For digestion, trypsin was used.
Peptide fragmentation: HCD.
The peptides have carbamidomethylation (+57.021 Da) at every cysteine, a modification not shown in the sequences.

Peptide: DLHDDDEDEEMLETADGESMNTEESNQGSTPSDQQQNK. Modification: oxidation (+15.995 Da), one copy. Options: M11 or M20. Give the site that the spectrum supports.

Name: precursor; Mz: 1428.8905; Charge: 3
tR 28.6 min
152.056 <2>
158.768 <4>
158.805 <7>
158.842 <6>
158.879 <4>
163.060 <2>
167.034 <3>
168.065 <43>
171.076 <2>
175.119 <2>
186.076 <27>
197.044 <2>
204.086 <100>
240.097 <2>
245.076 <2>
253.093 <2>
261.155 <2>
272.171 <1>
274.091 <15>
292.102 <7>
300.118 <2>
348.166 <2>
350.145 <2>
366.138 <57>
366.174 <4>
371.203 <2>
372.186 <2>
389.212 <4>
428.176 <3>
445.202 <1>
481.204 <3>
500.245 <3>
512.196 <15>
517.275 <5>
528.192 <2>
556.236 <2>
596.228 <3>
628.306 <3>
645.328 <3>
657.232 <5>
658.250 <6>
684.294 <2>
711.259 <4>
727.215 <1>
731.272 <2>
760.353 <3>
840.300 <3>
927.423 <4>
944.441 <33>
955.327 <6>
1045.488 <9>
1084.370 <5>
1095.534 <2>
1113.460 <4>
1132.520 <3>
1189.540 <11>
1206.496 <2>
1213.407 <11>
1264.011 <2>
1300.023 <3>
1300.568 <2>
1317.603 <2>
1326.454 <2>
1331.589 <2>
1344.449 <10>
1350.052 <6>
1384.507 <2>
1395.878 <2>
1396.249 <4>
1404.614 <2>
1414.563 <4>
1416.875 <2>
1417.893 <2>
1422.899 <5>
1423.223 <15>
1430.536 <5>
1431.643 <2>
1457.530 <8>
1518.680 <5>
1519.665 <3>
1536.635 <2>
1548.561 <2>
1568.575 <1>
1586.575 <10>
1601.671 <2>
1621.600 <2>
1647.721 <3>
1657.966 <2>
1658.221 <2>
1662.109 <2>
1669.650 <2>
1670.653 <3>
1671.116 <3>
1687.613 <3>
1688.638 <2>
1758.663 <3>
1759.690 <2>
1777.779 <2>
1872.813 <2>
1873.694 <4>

The ions b11 at 1344.449, b12 at 1457.530 and b13 at 1586.575 fit M20 and not M11. So it is M20: DLHDDDEDEEMLETADGESM[Oxidation]NTEESNQGSTPSDQQQNK.

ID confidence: near certain, 99%
Annotation:
261.155	y2
389.212	y3
517.275	y4
645.328	y5
760.353	y6
944.441	y8
1045.488	y9
1132.520	y10
1189.540	y11
1317.603	y12
1431.643	y13
1518.680	y14
1647.721	y15
1113.460	y20^2
1206.496	y22^2
1264.011	y23^2
1350.052	y25^2
1414.563	y26^2
1536.635	y28^2
366.174	b3
481.204	b4
596.228	b5
711.259	b6
840.300	b7
955.327	b8
1084.370	b9
1213.407	b10
1344.449	b11
1457.530	b12
1586.575	b13
1687.613	b14
1758.663	b15
1873.694	b16
1548.561	b27^2
1671.116	b30^2
371.203	y3-H2O
372.186	y3-NH3
500.245	y4-NH3
628.306	y5-NH3
927.423	y8-NH3
1300.568	y12-NH3
348.166	b3-H2O
1326.454	b11-H2O
1568.575	b13-H2O
1662.109	b30-H2O^2
1422.899	precursor-H2O^3
1423.223	precursor-NH3^3
300.118	internal-PSD
428.176	internal-PSDQ
556.236	internal-PSDQQ
684.294	internal-PSDQQQ